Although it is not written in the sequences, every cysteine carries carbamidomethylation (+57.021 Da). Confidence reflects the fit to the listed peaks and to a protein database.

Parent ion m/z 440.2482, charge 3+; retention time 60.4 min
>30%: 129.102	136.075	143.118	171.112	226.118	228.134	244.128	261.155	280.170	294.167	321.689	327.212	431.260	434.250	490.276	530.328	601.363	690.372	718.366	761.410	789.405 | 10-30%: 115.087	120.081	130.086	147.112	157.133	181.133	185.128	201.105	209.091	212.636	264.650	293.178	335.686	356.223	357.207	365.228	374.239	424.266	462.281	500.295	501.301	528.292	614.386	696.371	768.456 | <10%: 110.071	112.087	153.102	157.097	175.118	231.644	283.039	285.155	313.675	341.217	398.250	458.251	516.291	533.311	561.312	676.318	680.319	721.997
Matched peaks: 147.112 [y1], 261.155 [y2], 374.239 [y3], 431.260 [y4], 530.328 [y5], 601.363 [y6], 171.112 [b2], 327.212 [b3], 490.276 [b4], 294.167 [b5++], 718.366 [b6], 789.405 [b7], 129.102 [y1-H2O], 130.086 [y1-NH3], 244.128 [y2-NH3], 153.102 [b2-H2O], 143.118 [a2], 462.281 [a4], 690.372 [a6], 761.410 [a7], 157.097 [int VG], 228.134 [int LN], 285.155 [int GLN], 341.217 [int AVGL], 112.087 [imm(R-NH3)], 136.075 [imm(Y)]
Best candidate: GIRYPMAVGLNK (very high)
Calculated monoisotopic mass: 1317.7227 Da
Explained intensity: 60%
Bonds covered: 10 of 11
Protein's organism: Sparus aurata
Precursor neutral mass: 1317.723 Da

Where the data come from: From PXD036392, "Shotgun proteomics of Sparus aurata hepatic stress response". Sample species: Sparus aurata. Conditions of this sample: material: liver; trial: overcrowding; time: 54 days. The proteins had been digested by trypsin. The instrument was Q Exactive.